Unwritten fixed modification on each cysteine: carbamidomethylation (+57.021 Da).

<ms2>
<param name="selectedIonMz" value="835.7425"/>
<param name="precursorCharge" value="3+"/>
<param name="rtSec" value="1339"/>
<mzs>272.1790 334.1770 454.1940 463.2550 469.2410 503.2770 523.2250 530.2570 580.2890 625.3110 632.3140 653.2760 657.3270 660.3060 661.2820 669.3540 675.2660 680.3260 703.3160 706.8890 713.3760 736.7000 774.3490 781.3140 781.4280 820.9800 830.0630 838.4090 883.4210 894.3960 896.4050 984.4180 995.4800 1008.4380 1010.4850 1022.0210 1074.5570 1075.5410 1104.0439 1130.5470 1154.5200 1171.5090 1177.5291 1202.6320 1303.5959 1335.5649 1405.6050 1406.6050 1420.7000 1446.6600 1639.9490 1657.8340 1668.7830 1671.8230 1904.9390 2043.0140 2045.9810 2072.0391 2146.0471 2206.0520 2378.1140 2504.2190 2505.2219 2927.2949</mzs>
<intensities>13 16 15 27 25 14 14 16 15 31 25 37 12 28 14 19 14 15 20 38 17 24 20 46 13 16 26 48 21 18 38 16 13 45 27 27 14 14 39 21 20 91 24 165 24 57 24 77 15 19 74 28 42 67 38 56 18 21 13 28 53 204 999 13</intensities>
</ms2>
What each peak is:
mz,ion
2505.2219,parent
1202.6320,y(10)
2043.0140,y(18)
2206.0520,y(19)
830.0630,parent-NH3^3
1303.5959,b(11)
713.3760,b(5)
272.1790,a(2)
Rank 1: WIYHLTEGSTDLRTEGRPDMK, probability 0.60; alternatively other, probability 0.40
Looks chimeric with: VYAYYNLEESCTR, charge 2, m/z 834.37; its peaks: b(3) 334.1770, b(5) 660.3060, b(6) 774.3490, y(6) 781.3140, y(7) 894.3960, y(8) 1008.4380, y(9) 1171.5090, y(11) 1405.6050

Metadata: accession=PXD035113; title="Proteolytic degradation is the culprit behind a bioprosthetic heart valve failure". Taxon: Homo sapiens. Protease: trypsin. Recorded on maXis.